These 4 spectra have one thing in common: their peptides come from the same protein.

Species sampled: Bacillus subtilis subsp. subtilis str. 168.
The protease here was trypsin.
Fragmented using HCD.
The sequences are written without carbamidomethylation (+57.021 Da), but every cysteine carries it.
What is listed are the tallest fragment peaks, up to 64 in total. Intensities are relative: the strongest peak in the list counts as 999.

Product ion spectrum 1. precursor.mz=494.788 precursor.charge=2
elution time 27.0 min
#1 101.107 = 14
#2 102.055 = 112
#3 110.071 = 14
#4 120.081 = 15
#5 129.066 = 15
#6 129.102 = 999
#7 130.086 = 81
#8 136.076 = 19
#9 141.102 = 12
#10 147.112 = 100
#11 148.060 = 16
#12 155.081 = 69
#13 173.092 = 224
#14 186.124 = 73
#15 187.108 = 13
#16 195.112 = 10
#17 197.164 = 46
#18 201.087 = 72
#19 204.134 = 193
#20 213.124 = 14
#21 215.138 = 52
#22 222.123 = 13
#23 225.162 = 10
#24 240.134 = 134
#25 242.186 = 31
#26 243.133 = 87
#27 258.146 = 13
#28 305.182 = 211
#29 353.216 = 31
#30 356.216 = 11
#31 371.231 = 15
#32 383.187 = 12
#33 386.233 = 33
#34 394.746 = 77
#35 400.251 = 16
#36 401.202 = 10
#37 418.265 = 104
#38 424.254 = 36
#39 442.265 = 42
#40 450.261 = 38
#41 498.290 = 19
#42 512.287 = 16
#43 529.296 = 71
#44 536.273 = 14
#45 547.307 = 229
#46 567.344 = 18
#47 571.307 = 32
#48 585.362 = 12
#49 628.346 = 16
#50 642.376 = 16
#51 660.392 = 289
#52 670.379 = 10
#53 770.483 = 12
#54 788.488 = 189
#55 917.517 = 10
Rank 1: AEKIELTGK
Chance of being right: 99%
Fragment matches: 101.11 = immonium K; 102.06 = immonium E; 129.10 = y1-H2O; 130.09 = y1-NH3; 147.11 = y1; 173.09 = a2; 186.12 = y2-H2O; 187.11 = y2-NH3; 201.09 = b2; 204.13 = y2; 213.12 = b4-NH3²⁺; 215.14 = int(LT); 240.13 = int(EK-H2O); 242.19 = int(KI); 243.13 = int(IE); 258.15 = int(EK); 305.18 = y3; 353.22 = int(EKI-H2O); 356.22 = int(IEL); 371.23 = int(EKI); 386.23 = y7-NH3²⁺; 394.75 = y7²⁺; 400.25 = y4-H2O; 401.20 = int(ELTG); 418.27 = y4; 424.25 = b4-H2O; 442.27 = b4; 450.26 = y8-H2O²⁺; 529.30 = y5-H2O; 547.31 = y5; 571.31 = b5; 642.38 = y6-H2O; 660.39 = y6; 770.48 = y7-H2O; 788.49 = y7

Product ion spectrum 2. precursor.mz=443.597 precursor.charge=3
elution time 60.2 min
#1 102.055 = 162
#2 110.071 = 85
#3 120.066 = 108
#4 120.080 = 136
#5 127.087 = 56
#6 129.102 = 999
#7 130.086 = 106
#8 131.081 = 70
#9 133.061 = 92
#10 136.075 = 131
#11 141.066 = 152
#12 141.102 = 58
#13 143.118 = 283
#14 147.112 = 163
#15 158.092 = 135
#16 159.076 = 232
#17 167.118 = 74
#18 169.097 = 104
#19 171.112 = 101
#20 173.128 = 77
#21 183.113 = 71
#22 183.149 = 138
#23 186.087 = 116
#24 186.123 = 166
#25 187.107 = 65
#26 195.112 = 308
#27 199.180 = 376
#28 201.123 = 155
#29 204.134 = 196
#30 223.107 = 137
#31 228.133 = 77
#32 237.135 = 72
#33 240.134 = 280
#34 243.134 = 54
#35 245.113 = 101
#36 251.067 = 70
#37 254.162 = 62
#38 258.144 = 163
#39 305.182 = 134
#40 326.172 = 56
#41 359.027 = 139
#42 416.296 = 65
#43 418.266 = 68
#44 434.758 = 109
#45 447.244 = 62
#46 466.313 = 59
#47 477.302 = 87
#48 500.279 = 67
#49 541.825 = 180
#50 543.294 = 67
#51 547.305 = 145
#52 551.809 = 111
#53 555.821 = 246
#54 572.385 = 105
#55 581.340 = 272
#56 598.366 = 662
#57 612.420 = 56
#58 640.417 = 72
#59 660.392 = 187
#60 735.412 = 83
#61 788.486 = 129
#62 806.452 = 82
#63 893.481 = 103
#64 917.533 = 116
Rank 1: IINAEKIELTGK
Chance of being right: 99%
Fragment matches: 102.06 = immonium E; 129.10 = y1-H2O; 130.09 = y1-NH3; 147.11 = y1; 186.12 = y2-H2O; 187.11 = y2-NH3; 199.18 = a2; 201.12 = y4-NH3²⁺; 204.13 = y2; 305.18 = y3; 418.27 = y4; 543.29 = y10-NH3²⁺; 547.31 = y5; 551.81 = y10²⁺; 660.39 = y6; 788.49 = y7; 917.53 = y8

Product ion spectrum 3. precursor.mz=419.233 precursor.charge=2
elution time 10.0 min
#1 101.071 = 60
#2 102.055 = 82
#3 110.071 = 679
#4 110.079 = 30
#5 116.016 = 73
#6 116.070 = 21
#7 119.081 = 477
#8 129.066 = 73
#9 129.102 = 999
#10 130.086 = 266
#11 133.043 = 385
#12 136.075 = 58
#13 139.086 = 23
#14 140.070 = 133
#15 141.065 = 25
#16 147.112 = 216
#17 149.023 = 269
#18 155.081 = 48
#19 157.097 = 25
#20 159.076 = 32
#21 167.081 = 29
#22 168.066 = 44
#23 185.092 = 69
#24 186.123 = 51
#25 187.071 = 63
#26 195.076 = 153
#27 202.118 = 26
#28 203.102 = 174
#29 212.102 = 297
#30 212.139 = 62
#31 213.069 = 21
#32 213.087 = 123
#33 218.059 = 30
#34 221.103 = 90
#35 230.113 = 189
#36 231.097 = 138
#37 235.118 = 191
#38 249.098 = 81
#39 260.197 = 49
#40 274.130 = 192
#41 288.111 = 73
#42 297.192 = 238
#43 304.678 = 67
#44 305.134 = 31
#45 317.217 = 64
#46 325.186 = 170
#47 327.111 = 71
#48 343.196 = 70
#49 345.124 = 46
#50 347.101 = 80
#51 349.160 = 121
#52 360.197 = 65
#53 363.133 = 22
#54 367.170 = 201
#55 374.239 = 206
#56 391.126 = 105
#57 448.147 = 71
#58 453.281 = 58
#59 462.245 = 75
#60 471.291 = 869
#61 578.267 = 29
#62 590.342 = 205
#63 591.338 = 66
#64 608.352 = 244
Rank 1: TQHPGGLK
Chance of being right: 99%
Fragment matches: 101.07 = immonium Q; 110.07 = immonium H; 129.10 = y1-H2O; 130.09 = y1-NH3; 147.11 = y1; 202.12 = a2; 212.10 = b2-H2O; 213.09 = b2-NH3; 230.11 = b2; 260.20 = y2; 304.68 = y6²⁺; 317.22 = y3; 325.19 = int(PGGL); 349.16 = b3-H2O; 360.20 = y7-NH3²⁺; 367.17 = b3; 374.24 = y4; 471.29 = y5; 578.27 = b6; 608.35 = y6

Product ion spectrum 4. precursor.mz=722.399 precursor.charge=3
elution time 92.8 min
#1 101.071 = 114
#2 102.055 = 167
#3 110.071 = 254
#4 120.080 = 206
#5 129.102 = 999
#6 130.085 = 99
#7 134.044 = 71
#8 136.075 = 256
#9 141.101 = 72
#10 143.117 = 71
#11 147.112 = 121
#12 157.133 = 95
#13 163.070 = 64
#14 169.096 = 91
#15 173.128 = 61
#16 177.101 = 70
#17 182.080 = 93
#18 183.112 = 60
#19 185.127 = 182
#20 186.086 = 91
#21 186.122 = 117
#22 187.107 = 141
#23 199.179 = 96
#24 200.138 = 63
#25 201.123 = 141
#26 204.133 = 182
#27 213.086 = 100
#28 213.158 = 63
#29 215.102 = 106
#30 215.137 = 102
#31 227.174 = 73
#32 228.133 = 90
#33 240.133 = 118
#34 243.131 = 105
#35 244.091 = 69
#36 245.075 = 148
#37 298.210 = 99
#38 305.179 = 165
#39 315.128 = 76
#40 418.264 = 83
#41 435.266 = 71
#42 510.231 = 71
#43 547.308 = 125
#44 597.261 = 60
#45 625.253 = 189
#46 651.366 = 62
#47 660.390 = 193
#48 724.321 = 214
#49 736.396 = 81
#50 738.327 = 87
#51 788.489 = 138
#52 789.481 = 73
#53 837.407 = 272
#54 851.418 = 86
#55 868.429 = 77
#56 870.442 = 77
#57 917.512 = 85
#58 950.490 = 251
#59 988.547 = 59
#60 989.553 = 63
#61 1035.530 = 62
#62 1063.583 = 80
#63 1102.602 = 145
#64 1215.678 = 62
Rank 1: VDTGDHVIIINAEKIELTGK
Chance of being right: 99%
Fragment matches: 102.06 = immonium E; 110.07 = immonium H; 129.10 = y1-H2O; 130.09 = y1-NH3; 147.11 = y1; 186.12 = y2-H2O; 187.11 = a2; 201.12 = y4-NH3²⁺; 204.13 = y2; 215.10 = b2; 305.18 = y3; 315.13 = int(NAE); 418.26 = y4; 547.31 = y5; 597.26 = a6; 625.25 = b6; 660.39 = y6; 724.32 = b7; 788.49 = y7; 837.41 = b8; 917.51 = y8; 950.49 = b9; 1063.58 = b10; 1102.60 = y10; 1215.68 = y11

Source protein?
Large ribosomal subunit protein uL13 (rplM, P70974).

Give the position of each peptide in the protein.
VDTGDHVIIINAEKIELTGK (49-68), IINAEKIELTGK (57-68), AEKIELTGK (60-68), TQHPGGLK (79-86).

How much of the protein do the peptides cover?
The sequence coverage is 28 of 145 residues, equal to 19%.